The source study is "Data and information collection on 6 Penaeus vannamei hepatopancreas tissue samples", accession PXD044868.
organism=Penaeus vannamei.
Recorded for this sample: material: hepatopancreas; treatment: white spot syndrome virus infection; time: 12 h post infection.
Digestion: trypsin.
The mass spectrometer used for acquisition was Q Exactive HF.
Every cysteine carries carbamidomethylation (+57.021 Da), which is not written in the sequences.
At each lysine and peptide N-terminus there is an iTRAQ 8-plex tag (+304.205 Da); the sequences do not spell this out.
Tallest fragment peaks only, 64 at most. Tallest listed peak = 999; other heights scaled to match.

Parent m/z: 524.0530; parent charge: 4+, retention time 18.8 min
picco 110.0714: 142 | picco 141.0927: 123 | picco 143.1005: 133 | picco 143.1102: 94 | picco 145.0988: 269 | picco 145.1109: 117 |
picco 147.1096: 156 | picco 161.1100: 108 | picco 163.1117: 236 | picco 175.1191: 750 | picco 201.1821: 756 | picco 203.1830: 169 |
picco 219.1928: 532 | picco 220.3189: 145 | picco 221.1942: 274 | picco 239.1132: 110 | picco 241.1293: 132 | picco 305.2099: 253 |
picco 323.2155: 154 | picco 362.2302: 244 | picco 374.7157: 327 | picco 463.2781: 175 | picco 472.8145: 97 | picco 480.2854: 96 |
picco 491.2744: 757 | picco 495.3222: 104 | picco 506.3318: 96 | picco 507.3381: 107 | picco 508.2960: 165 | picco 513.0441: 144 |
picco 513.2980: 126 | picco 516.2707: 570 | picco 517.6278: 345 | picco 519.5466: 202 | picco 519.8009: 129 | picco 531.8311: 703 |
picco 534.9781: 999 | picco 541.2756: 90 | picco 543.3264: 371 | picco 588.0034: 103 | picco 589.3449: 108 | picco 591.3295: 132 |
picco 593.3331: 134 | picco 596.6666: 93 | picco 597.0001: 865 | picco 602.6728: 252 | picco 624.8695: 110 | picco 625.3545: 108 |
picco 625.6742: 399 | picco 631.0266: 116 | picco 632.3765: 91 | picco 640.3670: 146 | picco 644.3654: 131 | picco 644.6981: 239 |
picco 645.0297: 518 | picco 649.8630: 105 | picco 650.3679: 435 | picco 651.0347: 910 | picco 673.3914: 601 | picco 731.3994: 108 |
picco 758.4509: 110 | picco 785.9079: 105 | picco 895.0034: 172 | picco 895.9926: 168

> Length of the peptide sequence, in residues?
A total of 14 residues.

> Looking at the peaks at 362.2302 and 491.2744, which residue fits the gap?
The match is glutamate (E): gap 129.0442, residue mass 129.0426.

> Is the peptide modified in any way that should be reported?
The answer is no.

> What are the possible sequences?
GETRPADSKPGTIR - very high, 99%

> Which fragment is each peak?
175.1191 = y1, 543.3264 = y5, 531.8311 = y7++, 589.3449 = y8++, 624.8695 = y9++, 673.3914 = y10++, 534.9781 = y12+++, 362.2302 = b1, 491.2744 = b2, 374.7157 = b4++, 516.2707 = b7++, 517.6278 = b9+++, 602.6728 = b12+++, 640.3670 = b13+++, 731.3994 = b4-NH3, 895.0034 = b12-NH3++, 463.2781 = a2, 519.5466 = prec-H2O++++, 519.8009 = prec-NH3++++, 305.2099 = cleaved tag

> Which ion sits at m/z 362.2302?
m/z 362.2302 represents b1, namely the first residue (G), charge 1+.

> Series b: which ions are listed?
b1, b2, b4, b7, b9, b12 and b13.

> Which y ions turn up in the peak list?
y1, y5, y7, y8, y9, y10 and y12.